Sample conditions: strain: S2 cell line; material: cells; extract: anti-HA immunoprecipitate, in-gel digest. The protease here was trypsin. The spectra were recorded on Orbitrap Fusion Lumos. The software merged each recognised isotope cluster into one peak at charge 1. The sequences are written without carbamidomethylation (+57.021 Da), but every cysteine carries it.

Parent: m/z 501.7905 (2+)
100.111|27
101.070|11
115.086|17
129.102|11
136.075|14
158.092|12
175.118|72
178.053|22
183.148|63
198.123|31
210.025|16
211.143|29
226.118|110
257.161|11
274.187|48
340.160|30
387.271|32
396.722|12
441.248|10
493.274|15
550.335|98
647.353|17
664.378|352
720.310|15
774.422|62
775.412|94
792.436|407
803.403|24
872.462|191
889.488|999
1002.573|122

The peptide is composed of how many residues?
8 residues.

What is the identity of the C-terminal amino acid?
Arginine (R).

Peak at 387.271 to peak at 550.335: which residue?
Measured gap 163.064 versus residue mass 163.063: a match to tyrosine (Y).

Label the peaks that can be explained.
175.118 (y1 +R), 274.187 (y2 +V), 387.271 (y3 +I), 550.335 (y4 +Y), 664.378 (y5 +N), 792.436 (y6 +Q), 396.722 (y6^2), 889.488 (y7 +P), 211.143 (b2 +LP), 158.092 (y1-NH3), 257.161 (y2-NH3), 647.353 (y5-NH3), 775.412 (y6-NH3), 872.462 (y7-NH3), 183.148 (a2), 493.274 (precursor-NH3^2), 1002.573 (precursor), 198.123 (internal PQ-CO), 226.118 (internal PQ), 340.160 (internal PQN), 101.070 (immonium Q), 136.075 (immonium Y)

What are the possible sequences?
LPQNYIVR
P(correct): 99%